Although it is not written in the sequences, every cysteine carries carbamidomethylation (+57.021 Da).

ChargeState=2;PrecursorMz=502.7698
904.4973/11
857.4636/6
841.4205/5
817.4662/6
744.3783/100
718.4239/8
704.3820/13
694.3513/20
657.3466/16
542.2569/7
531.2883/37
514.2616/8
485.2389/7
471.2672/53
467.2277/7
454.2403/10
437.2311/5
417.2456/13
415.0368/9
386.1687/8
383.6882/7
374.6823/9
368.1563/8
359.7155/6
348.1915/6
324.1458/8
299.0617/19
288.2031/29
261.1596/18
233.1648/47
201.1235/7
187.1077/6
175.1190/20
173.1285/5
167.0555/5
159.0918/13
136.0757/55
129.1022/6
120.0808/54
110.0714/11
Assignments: 120.0808 -> immonium F, 159.0918 -> immonium W, 173.1285 -> int(LS-CO), 175.1190 -> y1, 201.1235 -> int(LS), 233.1648 -> a2, 261.1596 -> b2, 348.1915 -> b3, 454.2403 -> y4-NH3, 471.2672 -> y4, 657.3466 -> y5, 744.3783 -> y6, 857.4636 -> y7
First choice: FLSWPQAR
Confidence in the match: 0.99
Molecular formula: C48H69N13O11
Theoretical neutral mass: 1003.5240 Da
Error: +1.1 ppm
Cleavages seen: 5 of 7
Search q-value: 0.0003
Organism: Mus musculus

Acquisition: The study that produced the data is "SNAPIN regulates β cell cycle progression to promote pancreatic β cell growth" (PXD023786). Taxonomy: Mus musculus. Sample conditions: strain: Min6; material: pancreatic beta cell line cells; treatment: anti-Flag pull-down; extract: Flag immunoprecipitation eluate. Enzymatic digestion was performed using trypsin. Data were collected with HCD fragmentation on Orbitrap Fusion Lumos.